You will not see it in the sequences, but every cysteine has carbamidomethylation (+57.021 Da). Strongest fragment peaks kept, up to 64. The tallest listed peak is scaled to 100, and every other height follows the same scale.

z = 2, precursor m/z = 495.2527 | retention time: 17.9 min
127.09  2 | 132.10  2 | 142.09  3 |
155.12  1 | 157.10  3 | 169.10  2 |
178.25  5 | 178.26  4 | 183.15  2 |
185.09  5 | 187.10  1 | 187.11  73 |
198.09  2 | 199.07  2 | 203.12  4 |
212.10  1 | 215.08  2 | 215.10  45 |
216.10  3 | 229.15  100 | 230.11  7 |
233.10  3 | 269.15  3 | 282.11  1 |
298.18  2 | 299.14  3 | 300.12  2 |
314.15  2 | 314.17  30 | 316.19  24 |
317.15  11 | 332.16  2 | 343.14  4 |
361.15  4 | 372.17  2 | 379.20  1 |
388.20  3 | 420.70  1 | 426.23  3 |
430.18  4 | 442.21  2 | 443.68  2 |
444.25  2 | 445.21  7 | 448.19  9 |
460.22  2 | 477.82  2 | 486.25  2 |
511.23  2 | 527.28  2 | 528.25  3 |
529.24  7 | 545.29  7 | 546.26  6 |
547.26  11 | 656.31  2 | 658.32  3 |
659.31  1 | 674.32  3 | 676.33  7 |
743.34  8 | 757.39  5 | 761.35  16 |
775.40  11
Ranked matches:
  AIEMLGGELG [0.30]
  anything else [0.70]
Interpreted peaks: 314.17 (b3); 445.21 (b4); 486.25 (parent-H2O^2); 527.28 (y6-H2O); 545.29 (y6); 658.32 (y7-H2O); 676.33 (y7)

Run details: The sample was sourced from Homo sapiens. Experimental condition: material: blood plasma IgG; clinical group: healthy control. Digestion was done with trypsin. Mass spectrometer Orbitrap Fusion Lumos, fragmentation HCD.